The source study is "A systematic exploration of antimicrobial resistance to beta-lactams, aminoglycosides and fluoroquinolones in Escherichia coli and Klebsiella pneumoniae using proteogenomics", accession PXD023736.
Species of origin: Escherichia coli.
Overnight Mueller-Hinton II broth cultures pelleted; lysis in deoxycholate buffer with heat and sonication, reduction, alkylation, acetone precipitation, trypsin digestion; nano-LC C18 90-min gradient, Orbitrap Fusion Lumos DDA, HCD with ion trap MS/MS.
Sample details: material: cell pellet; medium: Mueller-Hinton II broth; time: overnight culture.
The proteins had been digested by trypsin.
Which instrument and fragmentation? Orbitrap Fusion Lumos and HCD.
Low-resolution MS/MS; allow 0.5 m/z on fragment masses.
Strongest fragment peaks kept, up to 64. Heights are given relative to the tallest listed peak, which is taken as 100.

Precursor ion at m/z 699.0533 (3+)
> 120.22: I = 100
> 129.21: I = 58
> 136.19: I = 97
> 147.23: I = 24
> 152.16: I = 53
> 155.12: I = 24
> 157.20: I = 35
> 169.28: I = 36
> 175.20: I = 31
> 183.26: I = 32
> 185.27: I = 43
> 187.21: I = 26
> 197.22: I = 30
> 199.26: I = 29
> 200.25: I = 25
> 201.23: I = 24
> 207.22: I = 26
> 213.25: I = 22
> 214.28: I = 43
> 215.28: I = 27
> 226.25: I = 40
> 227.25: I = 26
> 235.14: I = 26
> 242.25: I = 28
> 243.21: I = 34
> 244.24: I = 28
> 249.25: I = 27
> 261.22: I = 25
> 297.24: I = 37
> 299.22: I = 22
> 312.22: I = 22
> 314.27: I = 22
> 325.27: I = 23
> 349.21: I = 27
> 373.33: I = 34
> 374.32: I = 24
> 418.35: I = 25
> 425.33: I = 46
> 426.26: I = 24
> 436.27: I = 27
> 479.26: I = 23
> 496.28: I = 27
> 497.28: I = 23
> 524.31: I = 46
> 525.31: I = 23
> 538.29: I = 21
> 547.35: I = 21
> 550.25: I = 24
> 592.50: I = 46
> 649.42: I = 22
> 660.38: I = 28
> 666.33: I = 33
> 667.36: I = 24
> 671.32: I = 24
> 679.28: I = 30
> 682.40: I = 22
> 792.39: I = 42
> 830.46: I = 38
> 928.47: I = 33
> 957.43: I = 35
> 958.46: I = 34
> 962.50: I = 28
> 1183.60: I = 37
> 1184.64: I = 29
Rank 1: QIPAQQVFPGAQGLLEGLTK - 0.98
PTMs: none | Precursor error: -4.4 ppm | Matched intensity: 26% | Species: Escherichia coli | Measured neutral mass: 2094.138 Da
Assignments: 120.22: imm F | 129.21: y(1)-H2O | 147.23: y(1) | 214.28: a(2) | 242.25: b(2) | 418.35: y(4) | 538.29: b(5) | 547.35: y(5) | 592.50: y(12)^2 | 660.38: y(6) | 666.33: b(6) | 830.46: y(8) | 1183.60: y(12) | 1184.64: y(12) iso1